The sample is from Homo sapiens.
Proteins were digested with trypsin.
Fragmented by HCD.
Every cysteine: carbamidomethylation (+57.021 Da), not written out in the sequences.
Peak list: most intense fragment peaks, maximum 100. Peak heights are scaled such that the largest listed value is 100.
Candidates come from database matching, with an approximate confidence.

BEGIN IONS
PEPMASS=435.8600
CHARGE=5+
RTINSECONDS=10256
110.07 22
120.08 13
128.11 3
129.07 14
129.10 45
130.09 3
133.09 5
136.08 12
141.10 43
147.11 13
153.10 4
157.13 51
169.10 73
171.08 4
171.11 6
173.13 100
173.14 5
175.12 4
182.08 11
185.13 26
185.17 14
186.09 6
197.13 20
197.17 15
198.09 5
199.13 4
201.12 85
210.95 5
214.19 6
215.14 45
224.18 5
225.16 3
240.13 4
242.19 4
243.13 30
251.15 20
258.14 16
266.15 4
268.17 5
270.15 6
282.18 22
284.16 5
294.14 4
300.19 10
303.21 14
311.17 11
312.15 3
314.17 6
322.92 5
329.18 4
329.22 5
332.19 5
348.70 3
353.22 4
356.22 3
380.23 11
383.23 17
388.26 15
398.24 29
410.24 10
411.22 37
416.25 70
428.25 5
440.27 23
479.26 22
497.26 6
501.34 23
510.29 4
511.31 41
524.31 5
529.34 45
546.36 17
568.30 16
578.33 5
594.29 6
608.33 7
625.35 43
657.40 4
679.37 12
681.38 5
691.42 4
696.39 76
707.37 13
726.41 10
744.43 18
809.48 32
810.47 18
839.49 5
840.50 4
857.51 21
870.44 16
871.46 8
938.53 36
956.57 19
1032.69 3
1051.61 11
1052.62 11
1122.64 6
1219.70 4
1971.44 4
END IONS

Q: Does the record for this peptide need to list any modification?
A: No, none to report.

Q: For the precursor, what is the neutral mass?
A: 2174.264 Da, which is the difference m/z − 1.00728 multiplied by 5.

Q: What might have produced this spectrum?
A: KISSIQSIVPALEIANAHRK
ID confidence: near certain

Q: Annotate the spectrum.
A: 110.07 = Imm-H | 129.10 = y1-H2O | 130.09 = y1-NH3 | 147.11 = y1 | 214.19 = a2 | 224.18 = b2-H2O | 225.16 = b2-NH3 | 242.19 = b2 | 268.17 = internal VPA | 282.18 = internal PAL | 300.19 = internal SIV | 303.21 = y2 | 311.17 = internal SIQ-H2O | 314.17 = internal ALE | 329.18 = internal SIQ | 329.22 = b3 | 348.70 = y6^2+ | 356.22 = internal LEI | 388.26 = a4 | 398.24 = b4-H2O | 411.22 = internal PALE | 416.25 = b4 | 428.25 = internal QSIV | 440.27 = y3 | 501.34 = a5 | 511.31 = y4 | 524.31 = internal PALEI | 529.34 = b5 | 608.33 = y5-NH3 | 625.35 = y5 | 657.40 = b6 | 679.37 = y6-NH3 | 696.39 = y6 | 744.43 = b7 | 809.48 = y7 | 857.51 = b8 | 956.57 = b9 | 1051.61 = y9 | 1052.62 = y9 isotope | 1122.64 = y10 | 1219.70 = y11

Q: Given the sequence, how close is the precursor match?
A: With a calculated m/z of 435.8580, the error comes to +4.6 ppm.